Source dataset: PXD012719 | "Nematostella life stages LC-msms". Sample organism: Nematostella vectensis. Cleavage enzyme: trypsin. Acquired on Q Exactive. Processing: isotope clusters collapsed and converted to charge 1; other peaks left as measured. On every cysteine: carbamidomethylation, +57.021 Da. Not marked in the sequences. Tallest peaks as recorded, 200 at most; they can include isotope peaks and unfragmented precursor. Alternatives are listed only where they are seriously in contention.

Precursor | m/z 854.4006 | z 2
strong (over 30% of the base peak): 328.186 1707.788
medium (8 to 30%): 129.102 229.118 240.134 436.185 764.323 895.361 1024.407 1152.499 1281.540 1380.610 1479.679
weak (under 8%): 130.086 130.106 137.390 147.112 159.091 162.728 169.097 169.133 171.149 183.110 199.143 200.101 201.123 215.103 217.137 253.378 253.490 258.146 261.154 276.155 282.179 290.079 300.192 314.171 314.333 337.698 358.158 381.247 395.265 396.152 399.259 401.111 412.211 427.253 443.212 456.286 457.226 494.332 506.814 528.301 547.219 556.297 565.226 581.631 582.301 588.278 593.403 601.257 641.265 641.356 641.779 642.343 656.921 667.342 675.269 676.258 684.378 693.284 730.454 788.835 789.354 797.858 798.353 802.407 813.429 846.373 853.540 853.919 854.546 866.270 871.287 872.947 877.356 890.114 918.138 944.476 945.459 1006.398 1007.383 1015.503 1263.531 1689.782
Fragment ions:
- y1 +K, 147.112
- y2 +E, 276.155
- y3 +C, 436.185
- y4 +E, 565.226
- y5 +Q, 693.284
- y6 +A, 764.323
- y7 +M, 895.361
- y8 +E, 1024.407
- y9 +K, 1152.499
- y10 +E, 1281.540
- y11 +V, 1380.610
- y12 +V, 1479.679
- y13^2 +D, 797.858
- b2 +ID, 229.118
- b3 +V, 328.186
- b4 +V, 427.253
- b5 +E, 556.297
- b7 +KE, 813.429
- b8 +M, 944.476
- b9 +A, 1015.503
- y1-H2O, 129.102
- y1-NH3, 130.086
- y2-H2O, 258.146
- y4-H2O, 547.219
- y5-H2O, 675.269
- y5-NH3, 676.258
- y7-H2O, 877.356
- y8-H2O, 1006.398
- y8-NH3, 1007.383
- y10-H2O, 1263.531
- a2, 201.123
- a3, 300.192
- a4, 399.259
- a5, 528.301
- prec, 1707.788
- internal VV-CO, 171.149
- internal VV, 199.143
- internal AQ, 200.101
- internal DV, 215.103
- internal EC, 290.079
- internal DVV, 314.171
- internal DVVE, 443.212
- y1-H2O iso1, 130.106
- y13^2 iso1, 798.353
Best candidate: IDVVEKEMAQECEK
Posterior probability: 99%
PTMs: only the fixed ones
Calculated mass: 1706.7855 Da
Precursor mass error: +0.7 ppm
Intensity explained: 82%
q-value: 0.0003
Protein match: ATP synthase subunit d, mitochondrial (NEMVEDRAFT_v1g191692, A7SNG9)
Residues: 90-103
Organism: Nematostella vectensis
Precursor neutral mass: 1706.787 Da